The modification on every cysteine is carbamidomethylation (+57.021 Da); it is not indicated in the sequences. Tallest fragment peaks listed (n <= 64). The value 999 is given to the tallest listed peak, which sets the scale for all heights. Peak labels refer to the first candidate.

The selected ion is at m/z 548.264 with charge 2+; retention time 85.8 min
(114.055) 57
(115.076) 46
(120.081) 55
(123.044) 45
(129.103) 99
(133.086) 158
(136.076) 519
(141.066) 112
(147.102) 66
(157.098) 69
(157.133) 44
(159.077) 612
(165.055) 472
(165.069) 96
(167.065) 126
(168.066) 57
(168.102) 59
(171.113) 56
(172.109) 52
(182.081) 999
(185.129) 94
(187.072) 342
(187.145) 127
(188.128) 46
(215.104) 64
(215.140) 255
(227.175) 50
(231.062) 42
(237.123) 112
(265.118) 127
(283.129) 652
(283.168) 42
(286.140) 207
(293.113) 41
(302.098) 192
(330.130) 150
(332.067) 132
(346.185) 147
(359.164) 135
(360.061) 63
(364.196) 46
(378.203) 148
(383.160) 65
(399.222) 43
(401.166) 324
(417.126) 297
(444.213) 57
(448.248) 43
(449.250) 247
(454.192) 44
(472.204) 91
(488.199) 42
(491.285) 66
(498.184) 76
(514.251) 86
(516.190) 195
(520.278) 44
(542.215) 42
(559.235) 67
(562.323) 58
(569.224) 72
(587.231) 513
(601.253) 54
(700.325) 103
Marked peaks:
136.076: imm(Y)
157.133: internal AI-CO
159.077: a2
171.113: internal VA
182.081: y1
185.129: internal AI
187.072: b2
187.145: internal LT-CO
215.104: internal DV
215.140: internal LT
227.175: internal IL
231.062: internal DD
265.118: y2-H2O
283.129: y2
286.140: internal DVA
302.098: b3
330.130: internal DDV
378.203: y3-H2O
399.222: internal DVAI
401.166: internal ADDV
417.126: b4
488.199: a5
491.285: y4-H2O
498.184: b5-H2O
516.190: b5
559.235: a6
562.323: y5-H2O
569.224: b6-H2O
587.231: b6
Best match: DADDVAILTY (99%)
Mods: none | Intensity explained: 67% | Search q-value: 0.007 | Protein match: Telomeric repeat-binding factor 2-interacting protein 1 (TERF2IP, Q9NYB0) | Location: 138-147 | Protein's organism: Homo sapiens | Residues whose order the peaks leave open: D1-A2

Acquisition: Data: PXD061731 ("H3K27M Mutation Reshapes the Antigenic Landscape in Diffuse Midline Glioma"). The origin of the sample is Homo sapiens. The sample: strain: BT245; material: cells; genotype: H3K27M mutant (parental); health: diffuse midline glioma, H3K27-altered; treatment: untreated; medium: tumour stem medium; extract: HLA class I immunoprecipitation (W6/32). Prep note: protease digestion skipped. How were the spectra acquired? On Orbitrap Exploris 480, using HCD.